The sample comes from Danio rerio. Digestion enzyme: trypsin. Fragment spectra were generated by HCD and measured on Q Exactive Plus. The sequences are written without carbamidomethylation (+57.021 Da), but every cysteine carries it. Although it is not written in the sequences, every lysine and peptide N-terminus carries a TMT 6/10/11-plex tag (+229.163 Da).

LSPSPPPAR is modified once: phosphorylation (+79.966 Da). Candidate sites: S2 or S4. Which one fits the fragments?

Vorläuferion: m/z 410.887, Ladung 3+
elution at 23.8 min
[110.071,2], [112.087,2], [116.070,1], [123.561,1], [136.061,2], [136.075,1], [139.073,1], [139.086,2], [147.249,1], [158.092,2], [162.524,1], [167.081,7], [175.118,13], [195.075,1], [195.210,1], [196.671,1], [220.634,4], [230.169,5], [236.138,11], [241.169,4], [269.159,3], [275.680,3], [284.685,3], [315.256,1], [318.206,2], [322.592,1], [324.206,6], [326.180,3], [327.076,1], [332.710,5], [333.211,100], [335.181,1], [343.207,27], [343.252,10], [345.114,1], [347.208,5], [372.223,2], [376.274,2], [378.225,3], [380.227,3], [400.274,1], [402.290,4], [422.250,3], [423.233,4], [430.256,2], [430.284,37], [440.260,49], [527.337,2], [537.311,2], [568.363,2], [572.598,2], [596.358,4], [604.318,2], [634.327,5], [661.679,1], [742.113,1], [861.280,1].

Placement on S4 fits b2 at 430.284 and b3 at 527.337; placement on S2 does not. The peptide is LSPS[+79.9663]PPPAR, with the modification on S4.

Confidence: confident, 99%
Identified fragments:
112.087: immonium R-NH3
158.092: y1-NH3
175.118: y1
220.634: y4(2+)
230.169: whole tag
269.159: y5(2+)
315.256: a1
326.180: y3-NH3
343.207: y3
343.252: b1
378.225: parent-H3PO4(3+)
402.290: a2
422.250: y4-H2O
423.233: y4-NH3
430.284: b2
440.260: y4
527.337: b3
537.311: y5
596.358: b4-H3PO4